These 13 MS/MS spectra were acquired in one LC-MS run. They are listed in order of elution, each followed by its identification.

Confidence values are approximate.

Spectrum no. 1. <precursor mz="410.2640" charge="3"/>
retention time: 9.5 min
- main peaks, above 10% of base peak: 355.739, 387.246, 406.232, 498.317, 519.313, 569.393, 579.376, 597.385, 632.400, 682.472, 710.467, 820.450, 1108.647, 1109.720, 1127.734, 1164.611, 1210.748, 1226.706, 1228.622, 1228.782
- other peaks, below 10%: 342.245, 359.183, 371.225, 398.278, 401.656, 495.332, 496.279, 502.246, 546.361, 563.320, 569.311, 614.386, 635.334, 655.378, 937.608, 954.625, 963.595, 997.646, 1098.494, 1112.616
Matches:
#1 RVNKVIIGTKT, 99%
Backbone bonds with an ion: 5 of 10; Order not fixed by the main ion series: R1-K4, G8-K10
Ion assignments:
355.739: b6(2+)
406.232: y4
498.317: b4
519.313: y5
546.361: b10-18(2+)
569.393: a5
579.376: b5-18
597.385: b5
614.386: y6-18
632.400: y6
682.472: a6
710.467: b6
1109.720: b10
1228.782: parent

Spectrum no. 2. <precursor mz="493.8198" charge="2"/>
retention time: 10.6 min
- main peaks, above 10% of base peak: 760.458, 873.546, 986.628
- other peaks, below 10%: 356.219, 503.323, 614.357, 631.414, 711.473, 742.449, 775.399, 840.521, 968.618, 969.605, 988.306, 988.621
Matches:
#1 ILEKKVEK, 99%
Backbone bonds with an ion: 6 of 7; Order not fixed by the main ion series: K5-V6
Ion assignments:
356.219: b3
503.323: y4
631.414: y5
711.473: b6
742.449: y6-18
760.458: y6
840.521: b7
873.546: y7
986.628: parent

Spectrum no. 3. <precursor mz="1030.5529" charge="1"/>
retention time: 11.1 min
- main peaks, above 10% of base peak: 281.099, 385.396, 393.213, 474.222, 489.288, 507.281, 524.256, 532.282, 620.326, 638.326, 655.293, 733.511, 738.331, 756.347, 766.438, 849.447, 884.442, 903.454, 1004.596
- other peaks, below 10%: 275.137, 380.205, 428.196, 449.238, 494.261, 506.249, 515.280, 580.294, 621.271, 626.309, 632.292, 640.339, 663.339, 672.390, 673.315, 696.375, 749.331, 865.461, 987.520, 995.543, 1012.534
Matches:
#1 YTKMMTKK, 99%
Backbone bonds with an ion: 6 of 7; Order not fixed by the main ion series: Y1-T2
Ion assignments:
393.213: b3
489.288: y4-18
506.249: b4-18
524.256: b4
620.326: y5-18
638.326: y5
655.293: b5
738.331: b6-18
756.347: b6
766.438: y6
849.447: y7-18
884.442: b7
1012.534: parent-18

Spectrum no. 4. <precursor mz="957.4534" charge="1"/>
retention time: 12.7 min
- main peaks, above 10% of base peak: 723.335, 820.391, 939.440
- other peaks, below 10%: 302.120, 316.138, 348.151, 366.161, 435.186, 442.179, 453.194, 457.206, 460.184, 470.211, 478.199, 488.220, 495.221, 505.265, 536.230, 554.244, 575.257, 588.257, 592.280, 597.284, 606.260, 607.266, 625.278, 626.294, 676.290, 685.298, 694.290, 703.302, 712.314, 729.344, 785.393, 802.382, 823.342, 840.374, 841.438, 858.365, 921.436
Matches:
#1 HPMSTASQV, 99%
Backbone bonds with an ion: 8 of 8; Order not fixed by the main ion series: none
Ion assignments:
316.138: int(PMS)
366.161: b3
435.186: b4-18
453.194: b4
488.220: int(PMSTA)
505.265: y5
536.230: b5-18
554.244: b5
575.257: int(PMSTAS)
597.284: a6
607.266: b6-18
625.278: b6
694.290: b7-18
712.314: b7
723.335: y7
802.382: y8-18
820.391: y8
823.342: b8-17
840.374: b8
939.440: parent-18

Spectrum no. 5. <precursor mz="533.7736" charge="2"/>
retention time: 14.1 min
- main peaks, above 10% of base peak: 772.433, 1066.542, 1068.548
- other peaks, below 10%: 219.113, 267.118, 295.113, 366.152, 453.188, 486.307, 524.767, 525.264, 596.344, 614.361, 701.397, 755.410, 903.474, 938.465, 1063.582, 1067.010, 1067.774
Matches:
#1 YMASQPKNK, 99%
Backbone bonds with an ion: 5 of 8; Order not fixed by the main ion series: P6-K9
Ion assignments:
267.118: a2
295.113: b2
366.152: b3
453.188: b4
486.307: y4
524.767: parent-18(2+)
525.264: parent-17(2+)
614.361: y5
701.397: y6
755.410: y7-17
772.433: y7
903.474: y8
1066.542: parent

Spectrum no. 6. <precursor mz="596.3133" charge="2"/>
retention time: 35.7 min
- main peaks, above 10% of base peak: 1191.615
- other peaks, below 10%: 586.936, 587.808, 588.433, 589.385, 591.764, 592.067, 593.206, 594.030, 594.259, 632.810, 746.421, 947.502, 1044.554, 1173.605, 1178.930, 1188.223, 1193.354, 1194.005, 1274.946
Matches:
#1 FPNSPKWTSK, 90%
Backbone bonds with an ion: 3 of 9; Order not fixed by the main ion series: N3-S4, P5-K10
Ion assignments:
587.808: parent-17(2+)
746.421: y6
947.502: y8
1044.554: y9
1191.615: parent

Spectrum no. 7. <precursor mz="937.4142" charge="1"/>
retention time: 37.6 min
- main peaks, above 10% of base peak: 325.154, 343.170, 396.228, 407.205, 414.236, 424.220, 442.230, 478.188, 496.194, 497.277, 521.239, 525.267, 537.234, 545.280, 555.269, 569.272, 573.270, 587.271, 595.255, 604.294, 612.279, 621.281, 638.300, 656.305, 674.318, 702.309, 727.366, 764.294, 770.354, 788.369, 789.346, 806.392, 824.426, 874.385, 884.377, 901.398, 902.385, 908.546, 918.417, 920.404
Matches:
#1 SPASVMTNM, 99%
Backbone bonds with an ion: 5 of 8; Order not fixed by the main ion series: S1-S4
Ion assignments:
325.154: b4-18
343.170: b4
414.236: a5
424.220: b5-18
442.230: b5
478.188: y4-18
496.194: y4
545.280: a6
555.269: b6-18
573.270: b6
595.255: y5
656.305: b7-18
674.318: b7
770.354: b8-18
788.369: b8
920.404: parent-17

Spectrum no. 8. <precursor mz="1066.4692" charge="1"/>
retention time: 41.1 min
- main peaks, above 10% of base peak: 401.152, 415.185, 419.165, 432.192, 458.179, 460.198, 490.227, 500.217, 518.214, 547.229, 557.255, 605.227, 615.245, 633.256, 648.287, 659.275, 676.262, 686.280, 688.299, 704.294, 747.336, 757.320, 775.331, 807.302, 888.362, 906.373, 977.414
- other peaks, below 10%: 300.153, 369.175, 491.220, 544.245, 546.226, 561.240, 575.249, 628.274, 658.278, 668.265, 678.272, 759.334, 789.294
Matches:
#1 SMAEVDAAMAA, 99%
Backbone bonds with an ion: 6 of 10; Order not fixed by the main ion series: S1-E4, V5-D6
Ion assignments:
300.153: int(AEV)
415.185: int(AEVD)
419.165: b4
500.217: b5-18
615.245: b6-18
633.256: b6
686.280: b7-18
704.294: b7
747.336: a8
757.320: b8-18
759.334: y8-18
775.331: b8
888.362: b9-18
906.373: b9
977.414: b10

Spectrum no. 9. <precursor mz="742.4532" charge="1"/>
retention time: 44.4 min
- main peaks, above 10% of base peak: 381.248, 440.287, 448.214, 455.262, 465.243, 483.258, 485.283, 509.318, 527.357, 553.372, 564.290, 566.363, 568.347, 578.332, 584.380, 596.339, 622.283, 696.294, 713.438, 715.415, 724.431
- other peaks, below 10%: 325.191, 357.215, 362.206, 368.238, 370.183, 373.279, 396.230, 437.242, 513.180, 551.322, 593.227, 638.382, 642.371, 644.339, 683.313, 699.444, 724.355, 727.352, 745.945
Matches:
#1 SAGPGLLK, 99%
Backbone bonds with an ion: 5 of 7; Order not fixed by the main ion series: S1-A2, P4-G5
Ion assignments:
325.191: int(GPGL)
370.183: b5
373.279: y3
381.248: int(PGLL)
455.262: a6
465.243: b6-18
483.258: b6
527.357: y5
568.347: a7
578.332: b7-18
584.380: y6
596.339: b7
638.382: y7-17
724.431: parent-18

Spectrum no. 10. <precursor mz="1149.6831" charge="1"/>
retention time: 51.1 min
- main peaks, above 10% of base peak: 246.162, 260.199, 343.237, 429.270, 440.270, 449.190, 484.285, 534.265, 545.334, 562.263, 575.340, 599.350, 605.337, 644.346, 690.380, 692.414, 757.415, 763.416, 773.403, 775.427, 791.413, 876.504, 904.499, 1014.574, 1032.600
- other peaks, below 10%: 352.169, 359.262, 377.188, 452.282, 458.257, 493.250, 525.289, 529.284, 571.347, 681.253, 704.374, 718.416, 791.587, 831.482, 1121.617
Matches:
#1 KTIDFWLKV, 99%
Backbone bonds with an ion: 6 of 8; Order not fixed by the main ion series: K1-I3
Ion assignments:
343.237: b3
359.262: y3
440.270: b4-18
449.190: int(DFW)
458.257: b4
545.334: y4
562.263: int(IDFW)
575.340: int(FWLK)
605.337: b5
692.414: y5
763.416: a6
773.403: b6-18
791.413: b6
876.504: a7
904.499: b7
1014.574: b8-18
1032.600: b8

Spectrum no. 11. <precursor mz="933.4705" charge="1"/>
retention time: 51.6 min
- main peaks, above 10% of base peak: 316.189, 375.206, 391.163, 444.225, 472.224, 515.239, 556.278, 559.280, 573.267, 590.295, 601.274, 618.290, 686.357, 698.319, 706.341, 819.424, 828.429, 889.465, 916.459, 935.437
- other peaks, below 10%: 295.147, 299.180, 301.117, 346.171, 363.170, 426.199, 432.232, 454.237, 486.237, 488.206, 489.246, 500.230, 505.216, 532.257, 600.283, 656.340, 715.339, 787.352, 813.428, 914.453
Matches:
#1 NLFGGEPLS, 99%
Backbone bonds with an ion: 8 of 8; Order not fixed by the main ion series: none
Ion assignments:
316.189: y3
375.206: b3
391.163: int(FGGE)
432.232: b4
472.224: b5-17
489.246: b5
559.280: y6
590.295: a6
600.283: b6-18
601.274: b6-17
618.290: b6
698.319: b7-17
706.341: y7
715.339: b7
819.424: y8
828.429: b8
916.459: parent-17

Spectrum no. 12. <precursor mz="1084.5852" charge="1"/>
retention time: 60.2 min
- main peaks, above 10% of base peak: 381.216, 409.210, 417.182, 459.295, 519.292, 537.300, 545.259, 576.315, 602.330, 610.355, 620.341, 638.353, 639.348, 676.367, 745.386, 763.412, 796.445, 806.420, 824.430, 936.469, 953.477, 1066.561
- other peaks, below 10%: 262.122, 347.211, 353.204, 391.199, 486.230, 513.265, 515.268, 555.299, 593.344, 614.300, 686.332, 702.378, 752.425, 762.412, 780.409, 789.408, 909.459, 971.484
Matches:
#1 [Gln->pyro-Glu]-QPLSKTWEL, 99%
Backbone bonds with an ion: 6 of 8; Order not fixed by the main ion series: Q1-L3
Ion assignments:
381.216: a4
391.199: b4-18
409.210: b4
417.182: int(TWE)
519.292: b5-18
537.300: b5
610.355: a6
620.341: b6-18
638.353: b6
639.348: b6 M+1
676.367: y5
745.386: y6-18
763.412: y6
796.445: a7
806.420: b7-18
824.430: b7
953.477: b8
1066.561: parent-18

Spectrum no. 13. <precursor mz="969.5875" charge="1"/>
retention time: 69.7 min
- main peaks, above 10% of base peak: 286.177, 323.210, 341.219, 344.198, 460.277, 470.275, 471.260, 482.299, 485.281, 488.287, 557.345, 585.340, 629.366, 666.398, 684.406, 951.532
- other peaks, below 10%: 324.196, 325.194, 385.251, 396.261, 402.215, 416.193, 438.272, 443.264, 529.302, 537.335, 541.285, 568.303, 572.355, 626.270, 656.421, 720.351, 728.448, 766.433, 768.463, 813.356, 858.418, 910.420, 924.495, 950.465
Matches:
#1 QIVFPVPGI, 99%
Backbone bonds with an ion: 4 of 8; Order not fixed by the main ion series: Q1-V3, P7-I9
Ion assignments:
286.177: y3
341.219: b3
344.198: int(VFP)
443.264: int(VFPV)
470.275: b4-18
471.260: b4-17
482.299: y5
488.287: b4
557.345: a5
585.340: b5
629.366: y6
656.421: a6
666.398: b6-18
684.406: b6

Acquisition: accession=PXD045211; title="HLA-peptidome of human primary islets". This one is from Homo sapiens. Conditions of this sample: material: pancreatic islets; clinical group: non-diabetic donor; treatment: none (untreated); extract: HLA class I-bound peptides (W6/32 immunoprecipitation). There was no protease digestion in this experiment. The mass spectrometer used for acquisition was timsTOF SCP.